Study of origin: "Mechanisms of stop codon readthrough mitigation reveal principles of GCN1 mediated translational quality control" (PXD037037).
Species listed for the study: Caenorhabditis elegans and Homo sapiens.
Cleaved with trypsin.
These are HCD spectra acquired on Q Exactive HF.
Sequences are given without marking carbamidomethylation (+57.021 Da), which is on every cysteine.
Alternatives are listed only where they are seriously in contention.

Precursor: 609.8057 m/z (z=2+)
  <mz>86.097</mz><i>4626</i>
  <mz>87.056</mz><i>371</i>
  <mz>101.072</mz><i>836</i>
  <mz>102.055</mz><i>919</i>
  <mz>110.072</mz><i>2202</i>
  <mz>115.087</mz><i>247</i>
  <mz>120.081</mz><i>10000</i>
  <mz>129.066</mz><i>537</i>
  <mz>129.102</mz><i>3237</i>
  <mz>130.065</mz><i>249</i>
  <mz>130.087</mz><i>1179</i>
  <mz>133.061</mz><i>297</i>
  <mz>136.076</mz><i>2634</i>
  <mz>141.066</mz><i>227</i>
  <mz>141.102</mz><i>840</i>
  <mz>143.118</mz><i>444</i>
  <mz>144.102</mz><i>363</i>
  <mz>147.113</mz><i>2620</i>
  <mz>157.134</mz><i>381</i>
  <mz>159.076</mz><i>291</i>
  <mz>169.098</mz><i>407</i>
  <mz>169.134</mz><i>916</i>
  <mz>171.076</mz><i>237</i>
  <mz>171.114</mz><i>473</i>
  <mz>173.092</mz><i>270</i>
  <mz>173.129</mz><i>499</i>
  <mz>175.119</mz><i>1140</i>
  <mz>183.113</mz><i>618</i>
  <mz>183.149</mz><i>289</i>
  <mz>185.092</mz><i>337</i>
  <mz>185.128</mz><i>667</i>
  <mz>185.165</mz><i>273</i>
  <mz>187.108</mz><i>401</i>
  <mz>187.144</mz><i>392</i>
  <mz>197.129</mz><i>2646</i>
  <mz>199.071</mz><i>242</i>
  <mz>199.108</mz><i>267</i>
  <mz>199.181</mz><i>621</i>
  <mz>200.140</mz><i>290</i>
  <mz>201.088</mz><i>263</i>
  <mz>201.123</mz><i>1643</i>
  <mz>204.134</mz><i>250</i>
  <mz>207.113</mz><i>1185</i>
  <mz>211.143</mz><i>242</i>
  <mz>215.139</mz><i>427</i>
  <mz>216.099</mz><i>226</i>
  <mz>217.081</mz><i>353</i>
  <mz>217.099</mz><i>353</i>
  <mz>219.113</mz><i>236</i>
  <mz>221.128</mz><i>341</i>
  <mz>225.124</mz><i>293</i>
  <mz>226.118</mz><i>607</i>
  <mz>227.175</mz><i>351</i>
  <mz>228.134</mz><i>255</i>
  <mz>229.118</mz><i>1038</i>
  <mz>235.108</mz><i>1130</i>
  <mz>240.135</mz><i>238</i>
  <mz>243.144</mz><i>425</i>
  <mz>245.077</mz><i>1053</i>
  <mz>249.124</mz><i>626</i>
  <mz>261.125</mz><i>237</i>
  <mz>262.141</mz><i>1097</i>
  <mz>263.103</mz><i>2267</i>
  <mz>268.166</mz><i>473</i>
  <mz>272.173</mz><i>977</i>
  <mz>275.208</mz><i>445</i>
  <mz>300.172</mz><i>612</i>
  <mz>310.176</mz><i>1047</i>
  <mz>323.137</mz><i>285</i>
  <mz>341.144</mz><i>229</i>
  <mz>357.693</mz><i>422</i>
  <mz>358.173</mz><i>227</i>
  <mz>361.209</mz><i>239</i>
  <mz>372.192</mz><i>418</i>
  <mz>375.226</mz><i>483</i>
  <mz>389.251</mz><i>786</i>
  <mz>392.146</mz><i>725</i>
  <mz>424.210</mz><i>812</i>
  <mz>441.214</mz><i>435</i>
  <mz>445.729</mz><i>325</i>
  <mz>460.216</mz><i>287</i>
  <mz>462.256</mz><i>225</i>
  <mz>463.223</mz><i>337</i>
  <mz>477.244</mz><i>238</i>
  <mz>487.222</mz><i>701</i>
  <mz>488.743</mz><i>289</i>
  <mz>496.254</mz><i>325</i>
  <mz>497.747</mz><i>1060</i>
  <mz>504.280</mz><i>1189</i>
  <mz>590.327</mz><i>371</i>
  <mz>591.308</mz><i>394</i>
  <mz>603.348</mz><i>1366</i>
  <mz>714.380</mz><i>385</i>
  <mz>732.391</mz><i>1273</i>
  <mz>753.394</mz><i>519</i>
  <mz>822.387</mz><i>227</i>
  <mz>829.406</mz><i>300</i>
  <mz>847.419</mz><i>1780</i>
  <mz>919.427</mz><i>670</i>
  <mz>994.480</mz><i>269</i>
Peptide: (pyro)-QIFDEVDNKK (99%)
Monoisotopic mass: 1217.5928 Da; Intensity explained: 61%; Cleavages seen: 8 of 9; Taxon: Caenorhabditis elegans; Order taken from the database: Q1-I2
Peak assignments:
- 86.10: immonium L/I
- 87.06: immonium N
- 101.07: immonium Q
- 102.06: immonium E
- 120.08: immonium F
- 129.10: y1-H2O
- 130.09: y1-NH3
- 147.11: y1
- 197.13: a2
- 201.12: internal-EV-CO
- 207.11: b2-H2O
- 217.08: internal-DE-CO
- 225.12: b2
- 229.12: internal-EV
- 235.11: internal-FD-CO
- 243.14: internal-NK
- 245.08: internal-DE
- 263.10: internal-FD
- 275.21: y2
- 357.69: y6-H2O++
- 358.17: internal-DNK
- 372.19: b3
- 389.25: y3
- 392.15: internal-FDE
- 424.21: y7++
- 487.22: b4
- 488.74: y8-H2O++
- 497.75: y8++
- 504.28: y4
- 603.35: y5
- 714.38: y6-H2O
- 732.39: y6
- 829.41: y7-H2O
- 847.42: y7
- 994.48: y8